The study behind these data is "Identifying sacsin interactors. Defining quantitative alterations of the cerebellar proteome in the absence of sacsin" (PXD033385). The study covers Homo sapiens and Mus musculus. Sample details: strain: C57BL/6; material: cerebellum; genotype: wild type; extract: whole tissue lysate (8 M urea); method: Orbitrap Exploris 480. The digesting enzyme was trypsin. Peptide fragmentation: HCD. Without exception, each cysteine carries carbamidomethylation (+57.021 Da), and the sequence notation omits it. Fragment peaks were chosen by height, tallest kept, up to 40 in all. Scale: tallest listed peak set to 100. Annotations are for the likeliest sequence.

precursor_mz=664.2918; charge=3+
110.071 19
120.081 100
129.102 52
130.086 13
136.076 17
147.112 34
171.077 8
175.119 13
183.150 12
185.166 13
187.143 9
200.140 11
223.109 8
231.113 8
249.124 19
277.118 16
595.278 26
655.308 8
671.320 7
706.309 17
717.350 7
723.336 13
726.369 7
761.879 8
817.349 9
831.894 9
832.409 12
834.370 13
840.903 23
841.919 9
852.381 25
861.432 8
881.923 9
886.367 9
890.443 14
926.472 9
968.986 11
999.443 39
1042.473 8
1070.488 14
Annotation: 147.112 y1+ +K | 595.278 y5+ | 723.336 y6+ +Q | 852.381 y7+ +E | 999.443 y8+ +F | 1070.488 y9+ +A | 277.118 b2+ +EF | 834.370 b7+ | 129.102 y1-H2O+ | 130.086 y1-NH3+ | 706.309 y6-NH3+ | 817.349 b7-NH3+ | 249.124 a2+ | 120.081 imm F
Proposed peptide: EFTDNINSAFEQGDFEK, almost certain
Modifications: none | Molecular formula: C87H123N21O33 | Calculated mass: 1989.8592 Da | Precursor error: -2.8 ppm | Backbone bonds with an ion: 8 of 16 | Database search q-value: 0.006 | Protein's organism: Mus musculus | Measured neutral mass: 1989.854 Da | Order not shown by the fragments: E1-F2, T3-N7, G13-E16